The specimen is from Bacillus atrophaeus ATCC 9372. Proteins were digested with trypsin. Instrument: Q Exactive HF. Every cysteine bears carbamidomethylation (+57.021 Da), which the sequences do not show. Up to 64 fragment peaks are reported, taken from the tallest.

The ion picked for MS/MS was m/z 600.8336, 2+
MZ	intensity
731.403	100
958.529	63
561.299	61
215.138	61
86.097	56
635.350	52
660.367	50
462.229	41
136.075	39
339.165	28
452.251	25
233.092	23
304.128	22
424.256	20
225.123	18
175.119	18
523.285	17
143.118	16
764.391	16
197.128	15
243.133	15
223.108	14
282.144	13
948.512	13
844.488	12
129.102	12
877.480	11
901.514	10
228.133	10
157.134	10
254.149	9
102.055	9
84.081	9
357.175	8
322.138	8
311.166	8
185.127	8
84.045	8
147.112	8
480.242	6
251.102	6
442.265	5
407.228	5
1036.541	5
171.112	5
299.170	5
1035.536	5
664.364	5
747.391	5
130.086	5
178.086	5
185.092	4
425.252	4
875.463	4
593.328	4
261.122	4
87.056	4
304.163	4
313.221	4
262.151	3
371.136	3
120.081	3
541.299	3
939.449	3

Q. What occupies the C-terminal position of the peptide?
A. That is arginine (R).

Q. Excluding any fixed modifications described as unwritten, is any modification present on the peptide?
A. None.

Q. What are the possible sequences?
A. ELGGLAVVGTER (99%)

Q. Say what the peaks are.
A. 175.119 [y1]; 304.163 [y2]; 462.229 [y4]; 561.299 [y5]; 660.367 [y6]; 731.403 [y7]; 844.488 [y8]; 901.514 [y9]; 958.529 [y10]; 243.133 [b2]; 357.175 [b4]; 541.299 [b6]; 225.123 [b2-H2O]; 282.144 [b3-H2O]; 339.165 [b4-H2O]; 452.251 [b5-H2O]; 523.285 [b6-H2O]; 102.055 [a1]; 215.138 [a2]; 143.118 [int(LG-CO)]; 157.134 [int(LA-CO)]; 171.112 [int(LG)]; 185.127 [int(LA)]; 228.133 [int(LGG)]; 299.170 [int(GGLA)]; 84.045 [immonium E-H2O]; 86.097 [immonium L/I]
Apparently also in the isolation window: YSALEPYISR (2+, m/z 599.81): 251.102 [b2]; 262.151 [y2]; 322.138 [b3]; 635.350 [y5]; 764.391 [y6]; 877.480 [y7]; 948.512 [y8]